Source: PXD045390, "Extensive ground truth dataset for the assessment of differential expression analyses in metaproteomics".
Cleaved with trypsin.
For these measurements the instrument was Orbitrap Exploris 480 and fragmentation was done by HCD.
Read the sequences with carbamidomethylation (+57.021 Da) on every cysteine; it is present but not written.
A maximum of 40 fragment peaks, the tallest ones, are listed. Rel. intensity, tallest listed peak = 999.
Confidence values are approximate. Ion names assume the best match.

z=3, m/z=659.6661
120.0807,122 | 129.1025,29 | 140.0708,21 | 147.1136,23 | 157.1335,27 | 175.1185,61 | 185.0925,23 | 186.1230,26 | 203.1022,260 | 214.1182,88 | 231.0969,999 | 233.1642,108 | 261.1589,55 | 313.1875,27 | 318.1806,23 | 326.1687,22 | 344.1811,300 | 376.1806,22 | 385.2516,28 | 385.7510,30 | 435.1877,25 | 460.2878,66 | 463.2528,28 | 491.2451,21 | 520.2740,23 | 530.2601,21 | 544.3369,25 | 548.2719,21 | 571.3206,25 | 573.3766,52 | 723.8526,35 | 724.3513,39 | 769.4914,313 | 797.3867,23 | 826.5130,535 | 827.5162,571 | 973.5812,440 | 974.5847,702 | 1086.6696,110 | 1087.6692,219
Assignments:
  120.0807 Imm-F
  214.1182 b2+
  724.3513 y13++ isotope
  723.8526 y13++
  129.1025 y1-H2O+
  313.1875 b3+
  186.1230 a2+
  797.3867 y14++
  147.1136 y1+
  376.1806 y4+
Suggested sequence: VNVAFPAQYLHVFDGDGK
How sure: highly likely, 90%
Theoretical neutral mass: 1975.9792 Da
Bond coverage: 6 of 17
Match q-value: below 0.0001
Probably mixed in: TEIFGPVLSVVR/2 at m/z 658.88, with y1+ 175.1185, b2+ 231.0969, b3+ 344.1811, y4+ 460.2878, b4+ 491.2451, b5+ 548.2719, y7+ 769.4914, y8+ 826.5130, y9+ 973.5812, y10+ 1086.6696